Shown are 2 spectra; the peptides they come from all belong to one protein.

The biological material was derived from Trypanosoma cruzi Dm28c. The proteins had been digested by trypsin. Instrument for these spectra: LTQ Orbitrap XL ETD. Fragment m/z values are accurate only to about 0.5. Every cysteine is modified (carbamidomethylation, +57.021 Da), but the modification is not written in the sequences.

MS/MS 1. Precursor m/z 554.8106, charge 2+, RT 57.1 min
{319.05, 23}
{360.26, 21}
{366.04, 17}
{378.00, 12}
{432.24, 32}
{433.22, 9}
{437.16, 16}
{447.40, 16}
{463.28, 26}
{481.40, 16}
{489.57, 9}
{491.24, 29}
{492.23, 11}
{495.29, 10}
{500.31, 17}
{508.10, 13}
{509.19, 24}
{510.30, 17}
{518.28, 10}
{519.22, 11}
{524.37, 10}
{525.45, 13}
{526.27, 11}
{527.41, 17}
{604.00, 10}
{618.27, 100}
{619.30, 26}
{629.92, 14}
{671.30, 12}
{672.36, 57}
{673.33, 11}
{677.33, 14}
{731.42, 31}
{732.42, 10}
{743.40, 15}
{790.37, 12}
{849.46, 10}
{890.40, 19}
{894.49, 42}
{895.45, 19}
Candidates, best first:
  LTYIWLSGR [99%]
Peak labels: {"319.05": "y3", "432.24": "y4", "618.27": "y5", "731.42": "y6", "894.49": "y7", "491.24": "b4", "677.33": "b5", "790.37": "b6", "360.26": "b3-H2O", "463.28": "a4", "849.46": "a7", "433.22": "y4 isotope", "492.23": "b4 isotope", "619.30": "y5 isotope", "732.42": "y6 isotope", "895.45": "y7 isotope"}

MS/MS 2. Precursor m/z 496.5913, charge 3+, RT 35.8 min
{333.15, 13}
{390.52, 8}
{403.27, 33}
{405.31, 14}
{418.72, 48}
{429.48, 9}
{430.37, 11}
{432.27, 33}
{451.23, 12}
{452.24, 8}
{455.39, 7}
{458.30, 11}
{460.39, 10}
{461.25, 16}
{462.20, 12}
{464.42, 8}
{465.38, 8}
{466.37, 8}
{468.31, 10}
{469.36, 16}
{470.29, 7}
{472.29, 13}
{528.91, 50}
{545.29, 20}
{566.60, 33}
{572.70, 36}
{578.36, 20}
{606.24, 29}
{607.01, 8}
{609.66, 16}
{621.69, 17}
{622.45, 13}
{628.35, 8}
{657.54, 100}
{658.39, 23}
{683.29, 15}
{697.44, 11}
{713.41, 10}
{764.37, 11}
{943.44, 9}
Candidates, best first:
  RPAGDADPYLVSAR [99%]
Peak labels: {"333.15": "y3", "432.27": "y4", "545.29": "y5", "403.27": "y7++", "683.29": "b7", "390.52": "b8++", "943.44": "b9", "472.29": "b9++", "528.91": "b10++", "578.36": "b11++", "621.69": "b12++", "657.54": "b13++"}

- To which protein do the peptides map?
  glutamine synthetase (TCDM_13663, V5CHQ8).

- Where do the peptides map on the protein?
  LTYIWLSGR (13-21), RPAGDADPYLVSAR (337-350).

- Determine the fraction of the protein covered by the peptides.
  Covered residues: 23/381 (6%).